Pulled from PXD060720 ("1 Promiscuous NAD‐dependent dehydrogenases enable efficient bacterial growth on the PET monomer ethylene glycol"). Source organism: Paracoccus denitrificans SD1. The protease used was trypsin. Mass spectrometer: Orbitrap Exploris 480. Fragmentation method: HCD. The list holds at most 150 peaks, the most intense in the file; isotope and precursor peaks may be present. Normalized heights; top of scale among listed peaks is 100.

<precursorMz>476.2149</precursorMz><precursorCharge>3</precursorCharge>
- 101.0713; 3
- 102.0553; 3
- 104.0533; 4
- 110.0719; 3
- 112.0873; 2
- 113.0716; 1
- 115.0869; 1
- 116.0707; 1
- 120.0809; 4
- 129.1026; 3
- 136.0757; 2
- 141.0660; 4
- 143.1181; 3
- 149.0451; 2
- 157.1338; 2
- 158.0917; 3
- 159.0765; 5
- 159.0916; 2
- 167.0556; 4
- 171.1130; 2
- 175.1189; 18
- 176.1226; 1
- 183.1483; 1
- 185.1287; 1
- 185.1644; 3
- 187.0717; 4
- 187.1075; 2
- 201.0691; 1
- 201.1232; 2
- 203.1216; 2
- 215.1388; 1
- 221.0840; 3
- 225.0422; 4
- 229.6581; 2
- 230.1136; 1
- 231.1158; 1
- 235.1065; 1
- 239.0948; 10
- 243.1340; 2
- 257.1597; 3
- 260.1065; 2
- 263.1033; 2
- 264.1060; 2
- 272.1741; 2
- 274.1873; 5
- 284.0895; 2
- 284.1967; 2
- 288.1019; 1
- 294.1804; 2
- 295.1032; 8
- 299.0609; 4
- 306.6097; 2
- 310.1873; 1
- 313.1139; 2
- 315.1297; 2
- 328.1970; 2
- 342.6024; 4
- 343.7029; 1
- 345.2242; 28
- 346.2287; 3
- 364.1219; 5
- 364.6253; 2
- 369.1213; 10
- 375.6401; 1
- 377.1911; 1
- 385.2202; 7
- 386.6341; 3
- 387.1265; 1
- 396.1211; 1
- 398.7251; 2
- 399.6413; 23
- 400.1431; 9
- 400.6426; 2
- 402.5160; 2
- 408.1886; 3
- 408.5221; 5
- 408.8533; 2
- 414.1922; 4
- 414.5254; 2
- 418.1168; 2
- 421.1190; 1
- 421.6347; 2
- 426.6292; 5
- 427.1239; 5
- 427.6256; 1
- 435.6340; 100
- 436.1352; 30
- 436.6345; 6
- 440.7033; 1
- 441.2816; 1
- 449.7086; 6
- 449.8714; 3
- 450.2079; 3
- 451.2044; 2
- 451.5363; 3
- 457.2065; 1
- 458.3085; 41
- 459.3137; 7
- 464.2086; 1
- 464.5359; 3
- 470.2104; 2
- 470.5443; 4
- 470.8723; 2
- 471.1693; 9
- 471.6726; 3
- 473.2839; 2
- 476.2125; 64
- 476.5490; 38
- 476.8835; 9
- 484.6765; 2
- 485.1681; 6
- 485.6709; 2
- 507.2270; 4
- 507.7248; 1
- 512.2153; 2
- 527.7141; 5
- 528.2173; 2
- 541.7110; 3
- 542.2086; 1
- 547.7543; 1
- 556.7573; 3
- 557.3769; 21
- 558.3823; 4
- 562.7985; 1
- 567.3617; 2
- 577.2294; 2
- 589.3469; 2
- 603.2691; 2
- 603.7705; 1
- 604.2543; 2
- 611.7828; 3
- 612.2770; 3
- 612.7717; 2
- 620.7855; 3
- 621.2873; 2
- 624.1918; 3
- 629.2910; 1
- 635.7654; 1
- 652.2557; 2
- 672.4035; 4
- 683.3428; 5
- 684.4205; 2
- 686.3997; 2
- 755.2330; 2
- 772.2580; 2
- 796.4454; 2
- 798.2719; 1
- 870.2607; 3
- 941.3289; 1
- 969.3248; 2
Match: GEQVDGMDVLAVR plus a calcium ion in place of two protons (+37.947 Da), site not determined - high
Organism: Paracoccus denitrificans
Identified fragments:
* 175.1189 = y1 +R
* 274.1873 = y2 +V
* 345.2242 = y3 +A
* 458.3085 = y4 +L
* 229.6581 = y4 2+
* 557.3769 = y5 +V
* 672.4035 = y6 +D
* 507.2270 = y9 2+ +D(ca)GM
* 556.7573 = y10 2+ +V
* 620.7855 = y11 2+ +Q
* 414.1922 = y11 3+
* 457.2065 = y12 3+ +E
* 187.0717 = b2 +GE
* 315.1297 = b3 +Q
* 624.1918 = b6 +VD(ca)G
* 755.2330 = b7 +M
* 870.2607 = b8 +D
* 969.3248 = b9 +V
* 158.0917 = y1-NH3
* 257.1597 = y2-NH3
* 328.1970 = y3-NH3
* 441.2816 = y4-NH3
* 547.7543 = y10-H2O 2+
* 611.7828 = y11-H2O 2+
* 612.2770 = y11-NH3 2+
* 159.0765 = a2
* 941.3289 = a9
* 470.2104 = p-H2O 3+
* 470.5443 = p-NH3 3+
* 476.2125 = p 3+
* 284.1967 = int(VLA)
* 101.0713 = Imm-Q
* 102.0553 = Imm-E
* 104.0533 = Imm-M
* 112.0873 = Imm-R-NH3
* 176.1226 = y1 13C
* 346.2287 = y3 13C
* 414.5254 = y11 3+ 13C
* 459.3137 = y4 13C
* 476.5490 = p 3+ 13C
* 476.8835 = p 3+ 13C2
* 507.7248 = y9 2+ 13C
* 558.3823 = y5 13C
* 621.2873 = y11 2+ 13C